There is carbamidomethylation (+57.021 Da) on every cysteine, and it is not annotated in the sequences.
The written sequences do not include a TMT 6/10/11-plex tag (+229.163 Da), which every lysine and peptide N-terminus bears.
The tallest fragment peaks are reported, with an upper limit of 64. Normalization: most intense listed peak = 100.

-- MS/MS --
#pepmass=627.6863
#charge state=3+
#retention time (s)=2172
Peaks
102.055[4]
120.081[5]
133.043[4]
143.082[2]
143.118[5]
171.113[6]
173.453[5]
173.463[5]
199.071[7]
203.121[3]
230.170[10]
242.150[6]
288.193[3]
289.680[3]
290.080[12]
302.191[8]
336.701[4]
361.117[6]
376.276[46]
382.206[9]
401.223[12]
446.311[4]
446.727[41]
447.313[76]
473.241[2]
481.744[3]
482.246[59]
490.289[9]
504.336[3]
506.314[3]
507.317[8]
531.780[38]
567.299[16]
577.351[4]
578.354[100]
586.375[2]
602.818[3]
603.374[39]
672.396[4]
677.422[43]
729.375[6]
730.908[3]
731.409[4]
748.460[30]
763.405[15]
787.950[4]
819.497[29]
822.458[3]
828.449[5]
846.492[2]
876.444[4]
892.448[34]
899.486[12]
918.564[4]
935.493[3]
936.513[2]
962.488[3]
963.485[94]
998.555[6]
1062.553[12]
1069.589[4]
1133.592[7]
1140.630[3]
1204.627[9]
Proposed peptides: {"M[Oxidation]LLCEAVAAVMAK": "99%"}
Chemical formula: C76[13C]8H147N17[15N]2O22S3
Error: +1.7 ppm
Bonds covered: 11 of 12
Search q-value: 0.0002
Organism: Homo sapiens
Peaks accounted for: 102.055 -> Imm-E | 133.043 -> Imm-C(cam) | 143.082 -> int AA | 143.118 -> int AV-CO | 171.113 -> int AV | 230.170 -> cleaved tag | 242.150 -> int AVA | 289.680 -> y3++ | 290.080 -> int CE | 361.117 -> int CEA | 376.276 -> y1 | 447.313 -> y2 | 490.289 -> b2 | 578.354 -> y3 | 603.374 -> b3 | 677.422 -> y4 | 748.460 -> y5 | 763.405 -> b4 | 819.497 -> y6 | 828.449 -> b5-CH4SO | 892.448 -> b5 | 899.486 -> b6-CH4SO | 918.564 -> y7 | 935.493 -> a6 | 963.485 -> b6 | 998.555 -> b7-CH4SO | 1062.553 -> b7 | 1069.589 -> b8-CH4SO | 1133.592 -> b8 | 1140.630 -> b9-CH4SO | 1204.627 -> b9

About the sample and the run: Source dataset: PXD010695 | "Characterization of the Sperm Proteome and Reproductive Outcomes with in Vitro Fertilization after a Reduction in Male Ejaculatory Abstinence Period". The sample is from Homo sapiens. Conditions of this sample: material: sperm from semen; clinical group: normal. Protein cleavage by trypsin. Spectra were recorded on Orbitrap Fusion using HCD fragmentation.